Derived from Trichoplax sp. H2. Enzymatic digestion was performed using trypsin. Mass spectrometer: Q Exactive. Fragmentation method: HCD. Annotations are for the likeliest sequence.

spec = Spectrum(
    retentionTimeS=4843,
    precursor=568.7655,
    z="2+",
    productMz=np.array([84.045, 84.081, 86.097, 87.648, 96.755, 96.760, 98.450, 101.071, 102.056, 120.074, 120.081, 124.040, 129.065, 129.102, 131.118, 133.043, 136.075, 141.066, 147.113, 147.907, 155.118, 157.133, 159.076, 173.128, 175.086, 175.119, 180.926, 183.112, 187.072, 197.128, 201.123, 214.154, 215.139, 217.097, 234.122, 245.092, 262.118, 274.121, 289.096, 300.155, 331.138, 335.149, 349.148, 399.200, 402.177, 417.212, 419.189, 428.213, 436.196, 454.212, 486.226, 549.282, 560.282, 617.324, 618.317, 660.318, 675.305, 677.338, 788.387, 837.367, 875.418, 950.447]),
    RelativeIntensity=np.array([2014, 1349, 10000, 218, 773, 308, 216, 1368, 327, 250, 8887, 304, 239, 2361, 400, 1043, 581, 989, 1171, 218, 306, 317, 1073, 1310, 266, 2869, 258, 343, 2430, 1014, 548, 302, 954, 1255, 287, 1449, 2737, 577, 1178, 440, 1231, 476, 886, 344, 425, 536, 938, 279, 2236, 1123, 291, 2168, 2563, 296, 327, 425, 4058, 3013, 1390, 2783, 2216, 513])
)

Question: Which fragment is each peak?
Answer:
84.05	immonium E-H2O
86.10	immonium L/I
101.07	immonium Q
102.06	immonium E
133.04	immonium C(cam)
159.08	a2
175.12	y1
187.07	b2
300.16	b3
335.15	y2
402.18	IC(+57.02)Q internal
419.19	y6^2
436.20	y3
549.28	y4
660.32	y5-NH3
677.34	y5
837.37	y6
950.45	y7

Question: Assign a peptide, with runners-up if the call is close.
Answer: GEIC(+57.02)QLTC(+57.02)R
Confidence: 99%
Competing matches: none in contention

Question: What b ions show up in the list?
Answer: b2 and b3.

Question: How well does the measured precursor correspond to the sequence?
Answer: A theoretical m/z of 568.7630 puts the error at +4.4 ppm.